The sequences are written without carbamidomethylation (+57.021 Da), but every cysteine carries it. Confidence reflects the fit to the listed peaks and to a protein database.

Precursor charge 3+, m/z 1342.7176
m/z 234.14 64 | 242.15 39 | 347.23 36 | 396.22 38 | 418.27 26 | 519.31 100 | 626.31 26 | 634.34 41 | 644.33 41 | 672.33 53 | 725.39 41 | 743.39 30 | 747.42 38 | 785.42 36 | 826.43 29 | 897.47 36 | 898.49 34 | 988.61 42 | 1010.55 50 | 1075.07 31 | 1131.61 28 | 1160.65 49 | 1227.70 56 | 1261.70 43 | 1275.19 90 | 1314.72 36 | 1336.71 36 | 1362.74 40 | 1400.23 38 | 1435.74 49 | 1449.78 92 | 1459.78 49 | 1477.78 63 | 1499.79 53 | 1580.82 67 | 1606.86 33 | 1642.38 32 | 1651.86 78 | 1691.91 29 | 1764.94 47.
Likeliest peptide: IQTDSVVATLKASYPGLQFEIIAMSTTGDKILDTALSK (0.99)
Mass error: +0.7 ppm; Matched intensity: 96%; Bond coverage: 25 of 37
Peak identities:
234.14 → y(2)
242.15 → b(2)
347.23 → y(3)
396.22 → int PGLQ
418.27 → y(4)
519.31 → y(5)
626.31 → b(6)-18
634.34 → y(6)
644.33 → b(6)
672.33 → int PGLQFE
725.39 → y(14)^2+
743.39 → b(7)
747.42 → y(7)
826.43 → y(16)^2+
897.47 → b(9)-18
988.61 → y(9)
1010.55 → b(19)^2+
1075.07 → b(20)^2+
1131.61 → b(21)^2+
1160.65 → y(11)
1227.70 → b(12)
1261.70 → y(12)
1275.19 → y(24)^2+
1314.72 → b(13)
1336.71 → prec-18^3+
1362.74 → y(13)
1400.23 → y(26)^2+
1435.74 → y(27)^2+
1449.78 → y(14)
1459.78 → b(14)-18
1477.78 → b(14)
1499.79 → y(28)^2+
1580.82 → y(15)
1606.86 → y(30)^2+
1642.38 → y(31)^2+
1651.86 → y(16)
1691.91 → y(32)^2+
1764.94 → y(17)

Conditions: Organism: Homo sapiens. The digestion used trypsin. Fragmentation = HCD.